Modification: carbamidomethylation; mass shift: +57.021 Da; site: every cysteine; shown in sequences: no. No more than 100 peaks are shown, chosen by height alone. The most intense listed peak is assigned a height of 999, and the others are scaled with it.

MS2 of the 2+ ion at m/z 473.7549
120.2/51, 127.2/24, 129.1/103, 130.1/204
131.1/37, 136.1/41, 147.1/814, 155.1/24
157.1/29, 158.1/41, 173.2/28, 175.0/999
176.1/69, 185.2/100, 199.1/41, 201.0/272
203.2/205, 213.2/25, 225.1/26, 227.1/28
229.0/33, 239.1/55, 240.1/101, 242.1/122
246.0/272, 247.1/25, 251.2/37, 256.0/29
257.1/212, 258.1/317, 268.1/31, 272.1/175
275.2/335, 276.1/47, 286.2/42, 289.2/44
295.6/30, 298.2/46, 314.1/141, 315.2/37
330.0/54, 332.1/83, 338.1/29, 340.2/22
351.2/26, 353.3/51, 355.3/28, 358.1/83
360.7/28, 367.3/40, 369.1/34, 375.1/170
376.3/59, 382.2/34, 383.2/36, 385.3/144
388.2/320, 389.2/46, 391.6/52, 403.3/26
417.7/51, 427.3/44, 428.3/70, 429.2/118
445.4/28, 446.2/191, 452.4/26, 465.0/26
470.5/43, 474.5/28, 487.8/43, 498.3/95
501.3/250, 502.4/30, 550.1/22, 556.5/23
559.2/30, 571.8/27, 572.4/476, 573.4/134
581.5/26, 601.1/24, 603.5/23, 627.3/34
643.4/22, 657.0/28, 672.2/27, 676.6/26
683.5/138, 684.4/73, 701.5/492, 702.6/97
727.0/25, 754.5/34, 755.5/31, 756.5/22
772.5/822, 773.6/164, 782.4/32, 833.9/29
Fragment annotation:
y2	275.2
y3	388.2
y4	501.3
y5	572.4
y6	701.5
y7	772.5
b1	175.0
b2	246.0
b3	375.1
b4	446.2
b5	559.2
y1-H2O	129.1
y1-NH3	130.1
y2-H2O	257.1
y2-NH3	258.1
b3-NH3	358.1
b7-H2O	782.4
y1 or a1	147.1
b3 iso1	376.3
y3 iso1	389.2
y4 iso1	502.4
y5 iso1	573.4
y6 iso1	702.6
y7 iso1	773.6
Likeliest peptide: (carb)-MAEALIQK
Conf.: 80%
Competing matches: something else [20%]

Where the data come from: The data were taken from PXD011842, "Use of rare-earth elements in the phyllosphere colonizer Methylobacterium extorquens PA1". The sample under study is from Methylorubrum extorquens PA1. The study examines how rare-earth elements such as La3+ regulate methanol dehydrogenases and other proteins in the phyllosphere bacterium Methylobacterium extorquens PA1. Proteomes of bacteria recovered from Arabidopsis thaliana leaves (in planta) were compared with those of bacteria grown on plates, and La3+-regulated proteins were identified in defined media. The peptides come from proteins digested with trypsin. Spectra were recorded on Orbitrap Fusion using HCD fragmentation. The fragment scans are low resolution (about ±0.5 m/z).